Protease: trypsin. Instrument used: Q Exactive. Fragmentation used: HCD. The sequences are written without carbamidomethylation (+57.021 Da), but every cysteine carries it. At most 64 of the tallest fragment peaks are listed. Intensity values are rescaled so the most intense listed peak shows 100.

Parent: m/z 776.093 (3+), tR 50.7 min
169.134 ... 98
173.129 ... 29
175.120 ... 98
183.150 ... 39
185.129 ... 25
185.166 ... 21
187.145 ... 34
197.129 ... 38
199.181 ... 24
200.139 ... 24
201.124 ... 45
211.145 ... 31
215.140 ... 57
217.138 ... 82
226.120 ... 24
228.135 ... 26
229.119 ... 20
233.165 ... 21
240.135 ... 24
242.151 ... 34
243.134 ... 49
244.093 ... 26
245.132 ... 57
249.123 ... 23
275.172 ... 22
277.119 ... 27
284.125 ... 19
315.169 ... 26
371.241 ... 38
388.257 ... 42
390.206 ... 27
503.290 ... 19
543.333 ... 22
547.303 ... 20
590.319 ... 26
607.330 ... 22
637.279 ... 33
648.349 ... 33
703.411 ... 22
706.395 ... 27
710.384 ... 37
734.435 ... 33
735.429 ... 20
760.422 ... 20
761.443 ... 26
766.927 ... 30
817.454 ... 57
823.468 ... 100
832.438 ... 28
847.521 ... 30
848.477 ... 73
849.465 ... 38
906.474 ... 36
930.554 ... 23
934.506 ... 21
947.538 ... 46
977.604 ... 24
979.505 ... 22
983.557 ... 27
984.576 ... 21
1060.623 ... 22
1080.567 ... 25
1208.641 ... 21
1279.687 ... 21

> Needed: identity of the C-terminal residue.
Lysine, K.

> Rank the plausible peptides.
  LMLEFVSNIAKTFEISDIGAK [99%]

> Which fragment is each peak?
275.172	y(3)
388.257	y(4)
503.290	y(5)
590.319	y(6)
703.411	y(7)
832.438	y(8)
979.505	y(9)
1080.567	y(10)
1208.641	y(11)
1279.687	y(12)
245.132	b(2)
200.139	y(2)-H2O
201.124	y(2)-NH3
217.138	a(2)

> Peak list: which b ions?
b2.

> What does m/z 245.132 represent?
The ion b(2) accounts for m/z 245.132: the first 2 residues (LM), charge 1+.

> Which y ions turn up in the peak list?
y3, y4, y5, y6, y7, y8, y9, y10, y11 and y12.